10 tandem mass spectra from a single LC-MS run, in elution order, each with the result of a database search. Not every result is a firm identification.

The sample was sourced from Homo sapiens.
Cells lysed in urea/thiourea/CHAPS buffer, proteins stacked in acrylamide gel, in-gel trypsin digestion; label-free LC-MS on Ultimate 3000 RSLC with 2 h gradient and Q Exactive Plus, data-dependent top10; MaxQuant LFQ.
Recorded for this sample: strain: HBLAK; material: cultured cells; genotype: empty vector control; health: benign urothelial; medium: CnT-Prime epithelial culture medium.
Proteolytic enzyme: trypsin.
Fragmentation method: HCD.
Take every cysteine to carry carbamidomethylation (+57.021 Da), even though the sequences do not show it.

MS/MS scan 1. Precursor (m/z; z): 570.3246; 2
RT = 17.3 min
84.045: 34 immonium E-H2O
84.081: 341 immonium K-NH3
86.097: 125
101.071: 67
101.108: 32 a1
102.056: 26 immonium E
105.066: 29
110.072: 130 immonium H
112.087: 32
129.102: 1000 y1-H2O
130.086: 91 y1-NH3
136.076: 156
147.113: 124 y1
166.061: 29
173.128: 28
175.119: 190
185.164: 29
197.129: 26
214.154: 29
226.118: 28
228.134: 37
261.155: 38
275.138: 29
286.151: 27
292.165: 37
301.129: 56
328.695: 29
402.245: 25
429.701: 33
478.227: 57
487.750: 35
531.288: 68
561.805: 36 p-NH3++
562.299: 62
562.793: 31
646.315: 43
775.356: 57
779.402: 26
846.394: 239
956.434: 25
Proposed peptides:
* KAEHVTEVVK	0.60
Apparently also in the isolation window: YKAEDEVQR (2+, m/z 569.28): y1 175.119, b2 292.165, y3 402.245, y4 531.288, y5 646.315, y6 775.356, y7 846.394

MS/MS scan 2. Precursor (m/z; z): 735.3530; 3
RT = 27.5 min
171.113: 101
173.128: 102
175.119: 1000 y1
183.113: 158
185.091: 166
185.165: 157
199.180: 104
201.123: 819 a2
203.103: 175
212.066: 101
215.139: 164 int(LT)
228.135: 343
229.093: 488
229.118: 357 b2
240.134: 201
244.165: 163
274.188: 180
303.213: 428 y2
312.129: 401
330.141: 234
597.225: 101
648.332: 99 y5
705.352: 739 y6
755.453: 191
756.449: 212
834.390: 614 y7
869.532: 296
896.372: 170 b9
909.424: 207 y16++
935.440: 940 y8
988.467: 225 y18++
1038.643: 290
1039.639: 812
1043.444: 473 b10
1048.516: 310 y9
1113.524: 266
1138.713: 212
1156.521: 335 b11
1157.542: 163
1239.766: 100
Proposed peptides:
* VEGTDGHEAFLLTEGSEEKR	0.99
Explained intensity: 55%
Taxon: Homo sapiens

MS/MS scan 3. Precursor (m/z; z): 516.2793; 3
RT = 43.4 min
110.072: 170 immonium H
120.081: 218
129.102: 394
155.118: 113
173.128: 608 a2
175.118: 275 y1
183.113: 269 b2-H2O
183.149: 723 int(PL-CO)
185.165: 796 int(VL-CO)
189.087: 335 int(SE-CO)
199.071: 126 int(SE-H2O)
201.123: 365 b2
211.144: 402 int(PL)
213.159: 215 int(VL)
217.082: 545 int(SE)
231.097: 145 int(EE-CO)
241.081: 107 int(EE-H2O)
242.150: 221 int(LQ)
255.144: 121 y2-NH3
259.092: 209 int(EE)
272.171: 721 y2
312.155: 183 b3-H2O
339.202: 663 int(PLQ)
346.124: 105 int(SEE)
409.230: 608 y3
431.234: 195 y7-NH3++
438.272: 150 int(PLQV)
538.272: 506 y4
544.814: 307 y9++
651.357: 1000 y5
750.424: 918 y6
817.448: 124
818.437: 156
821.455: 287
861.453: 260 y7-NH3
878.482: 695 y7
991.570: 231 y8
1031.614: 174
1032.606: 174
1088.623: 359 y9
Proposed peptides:
* LSEEPLQVLEHPR	0.99
Explained intensity: 88%
Taxon: Homo sapiens

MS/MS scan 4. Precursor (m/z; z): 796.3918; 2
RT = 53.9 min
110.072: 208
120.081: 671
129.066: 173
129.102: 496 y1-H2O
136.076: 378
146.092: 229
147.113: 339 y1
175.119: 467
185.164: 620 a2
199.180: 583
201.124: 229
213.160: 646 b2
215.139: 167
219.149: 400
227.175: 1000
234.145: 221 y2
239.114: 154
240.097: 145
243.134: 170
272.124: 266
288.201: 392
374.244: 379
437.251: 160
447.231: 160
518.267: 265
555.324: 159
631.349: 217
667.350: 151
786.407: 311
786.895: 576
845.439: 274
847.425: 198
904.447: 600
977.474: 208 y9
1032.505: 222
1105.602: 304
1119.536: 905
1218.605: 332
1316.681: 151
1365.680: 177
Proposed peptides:
* LVIECGADCNILSK	0.90
Explained intensity: 18%
Taxon: Homo sapiens

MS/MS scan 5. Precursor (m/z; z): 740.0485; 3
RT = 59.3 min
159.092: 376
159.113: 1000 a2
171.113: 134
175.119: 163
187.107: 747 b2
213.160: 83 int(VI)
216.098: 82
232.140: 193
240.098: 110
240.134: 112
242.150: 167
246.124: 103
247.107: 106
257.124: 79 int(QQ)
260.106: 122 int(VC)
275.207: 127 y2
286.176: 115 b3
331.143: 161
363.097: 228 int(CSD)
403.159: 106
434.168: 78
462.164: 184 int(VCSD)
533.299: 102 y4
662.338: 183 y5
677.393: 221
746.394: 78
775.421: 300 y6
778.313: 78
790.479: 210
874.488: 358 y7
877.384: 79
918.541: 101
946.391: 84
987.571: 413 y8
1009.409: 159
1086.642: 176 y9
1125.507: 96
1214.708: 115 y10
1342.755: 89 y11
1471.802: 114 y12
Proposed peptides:
* SVVCSDVEQQVIVIEEEKK	0.99
Explained intensity: 60%
Taxon: Homo sapiens

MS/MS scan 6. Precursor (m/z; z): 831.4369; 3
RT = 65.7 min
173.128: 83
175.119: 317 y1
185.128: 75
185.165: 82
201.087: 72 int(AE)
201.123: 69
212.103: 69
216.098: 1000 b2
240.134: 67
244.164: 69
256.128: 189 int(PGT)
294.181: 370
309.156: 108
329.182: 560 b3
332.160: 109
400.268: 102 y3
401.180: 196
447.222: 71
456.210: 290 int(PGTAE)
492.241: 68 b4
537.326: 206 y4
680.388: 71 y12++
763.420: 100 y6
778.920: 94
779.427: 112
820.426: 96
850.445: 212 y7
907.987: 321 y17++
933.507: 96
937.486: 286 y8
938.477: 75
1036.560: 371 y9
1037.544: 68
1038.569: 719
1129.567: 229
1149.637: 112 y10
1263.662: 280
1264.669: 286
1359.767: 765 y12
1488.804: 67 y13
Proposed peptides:
* TNLYWPGTAEPLLVSSPEHPKR	0.99
Explained intensity: 60%
Taxon: Homo sapiens

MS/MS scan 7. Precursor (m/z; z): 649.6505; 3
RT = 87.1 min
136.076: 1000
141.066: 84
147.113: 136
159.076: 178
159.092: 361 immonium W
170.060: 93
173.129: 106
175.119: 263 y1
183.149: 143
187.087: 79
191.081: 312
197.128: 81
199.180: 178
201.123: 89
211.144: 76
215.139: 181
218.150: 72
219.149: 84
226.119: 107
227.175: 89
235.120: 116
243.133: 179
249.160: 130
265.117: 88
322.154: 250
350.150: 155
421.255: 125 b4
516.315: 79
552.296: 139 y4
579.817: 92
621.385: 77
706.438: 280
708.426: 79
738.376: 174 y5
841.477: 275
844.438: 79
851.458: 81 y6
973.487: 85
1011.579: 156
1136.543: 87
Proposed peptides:
* IGLHSDSQEELWMFVR	0.90
Explained intensity: 18%
Taxon: Homo sapiens

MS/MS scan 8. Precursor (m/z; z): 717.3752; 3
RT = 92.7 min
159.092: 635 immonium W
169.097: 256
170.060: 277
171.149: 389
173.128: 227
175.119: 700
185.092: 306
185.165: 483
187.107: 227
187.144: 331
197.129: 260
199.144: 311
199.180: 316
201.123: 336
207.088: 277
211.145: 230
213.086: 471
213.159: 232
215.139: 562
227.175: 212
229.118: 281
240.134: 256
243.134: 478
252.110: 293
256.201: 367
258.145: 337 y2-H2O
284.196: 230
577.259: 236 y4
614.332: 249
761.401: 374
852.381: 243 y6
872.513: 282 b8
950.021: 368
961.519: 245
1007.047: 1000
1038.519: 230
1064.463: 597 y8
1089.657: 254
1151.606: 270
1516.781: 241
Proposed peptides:
* STLKVELTITPDFQWDEK	0.60

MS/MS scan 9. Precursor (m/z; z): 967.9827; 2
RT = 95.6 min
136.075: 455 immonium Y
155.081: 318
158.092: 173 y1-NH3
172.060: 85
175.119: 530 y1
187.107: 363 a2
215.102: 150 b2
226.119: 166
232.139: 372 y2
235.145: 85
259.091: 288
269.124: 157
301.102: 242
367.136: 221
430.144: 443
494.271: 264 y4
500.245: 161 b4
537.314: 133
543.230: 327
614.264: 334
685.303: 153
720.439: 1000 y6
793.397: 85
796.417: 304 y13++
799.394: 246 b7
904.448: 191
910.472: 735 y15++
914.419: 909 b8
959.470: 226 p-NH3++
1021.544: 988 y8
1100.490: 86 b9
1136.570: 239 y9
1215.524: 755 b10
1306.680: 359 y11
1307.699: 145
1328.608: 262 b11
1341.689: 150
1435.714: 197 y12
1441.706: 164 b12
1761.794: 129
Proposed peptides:
* DVEREGLDWDLIYVGR	0.99
Explained intensity: 71%
Taxon: Homo sapiens

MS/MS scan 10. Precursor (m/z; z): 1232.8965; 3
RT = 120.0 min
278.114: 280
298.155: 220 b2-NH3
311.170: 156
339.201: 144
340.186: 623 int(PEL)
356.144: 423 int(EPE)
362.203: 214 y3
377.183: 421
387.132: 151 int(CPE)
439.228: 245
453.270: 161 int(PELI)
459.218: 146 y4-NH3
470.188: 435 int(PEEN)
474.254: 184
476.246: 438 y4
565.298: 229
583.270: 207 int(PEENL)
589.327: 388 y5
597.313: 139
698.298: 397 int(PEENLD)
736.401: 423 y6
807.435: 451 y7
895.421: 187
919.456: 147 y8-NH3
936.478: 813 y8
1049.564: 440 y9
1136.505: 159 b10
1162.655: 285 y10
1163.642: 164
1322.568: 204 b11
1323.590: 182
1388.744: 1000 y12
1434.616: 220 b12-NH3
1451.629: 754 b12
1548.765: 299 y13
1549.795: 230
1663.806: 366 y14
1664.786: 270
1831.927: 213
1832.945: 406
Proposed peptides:
* WKGFTDADNTWEPEENLDCPELIEAFLNSQK	0.90
Explained intensity: 73%
Taxon: Homo sapiens